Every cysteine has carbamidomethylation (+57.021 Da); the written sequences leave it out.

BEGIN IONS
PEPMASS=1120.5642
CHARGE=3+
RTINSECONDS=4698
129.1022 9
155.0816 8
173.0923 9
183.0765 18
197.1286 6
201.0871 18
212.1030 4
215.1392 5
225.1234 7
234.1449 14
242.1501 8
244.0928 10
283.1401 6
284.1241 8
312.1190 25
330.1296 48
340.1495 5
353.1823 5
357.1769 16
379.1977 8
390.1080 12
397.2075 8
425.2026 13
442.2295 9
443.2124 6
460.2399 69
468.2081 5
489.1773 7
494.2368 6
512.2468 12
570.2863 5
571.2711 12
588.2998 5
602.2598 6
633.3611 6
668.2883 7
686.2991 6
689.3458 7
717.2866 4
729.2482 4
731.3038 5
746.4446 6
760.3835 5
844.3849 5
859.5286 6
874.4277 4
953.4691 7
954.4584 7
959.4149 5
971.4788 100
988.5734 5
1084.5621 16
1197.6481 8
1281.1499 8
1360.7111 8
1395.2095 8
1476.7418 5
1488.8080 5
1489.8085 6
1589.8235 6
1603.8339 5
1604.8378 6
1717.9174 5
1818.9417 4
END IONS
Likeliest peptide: EAELQDICN[Deamidated]DVLELLDKYLIPNATQPESK
Conf.: 65%
Alternative assignments: EAELQDICNDVLELLDKYLIPNATQPESK selected as M+1 - 30%
The extra dalton could be deamidation or an isotope peak.
Protein match: 14-3-3 protein beta/alpha (YWHAB, P31946)
Residues: 89-117
Neutral mass: 3358.671 Da
Peak identities (top candidate):
- y9, 971.4788
- y4, 460.2399
- b3, 330.1296
- b3-H2O, 312.1190
- b2-H2O, 183.0765
- b2, 201.0871
- y10, 1084.5621
- int. LQD, 357.1769
- y2, 234.1449
- b4-H2O, 425.2026
- b5, 571.2711
- int. PNATQ, 512.2468
- int. QD, 244.0928
- a2, 173.0923
- y4-H2O, 442.2295
- y1-H2O, 129.1022
- y11, 1197.6481
- int. LQ, 242.1501
- y12, 1360.7111
- y24(2+), 1395.2095
- y22(2+), 1281.1499
- y6, 689.3458
- y9-NH3, 954.4584
- b6-H2O, 668.2883
- y9-H2O, 953.4691
- b4, 443.2124
- y14+i, 1604.8378
- int. PNA, 283.1401
- b6, 686.2991
- y13+i, 1489.8085
- y7, 760.3835
- b8, 959.4149
- y13, 1488.8080
- y14, 1603.8339
- y5, 588.2998
- y5-H2O, 570.2863
- y8, 874.4277
- int. PN, 212.1030

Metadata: The sample was prepared from Homo sapiens. Recorded for this sample: clinical group: histologically normal; time: adult; material: natural killer cells; extract: basic reversed-phase peptide fractionation; method: basic reversed-phase fractionation, LTQ Orbitrap Elite; fraction: 27. Fragmentation by HCD.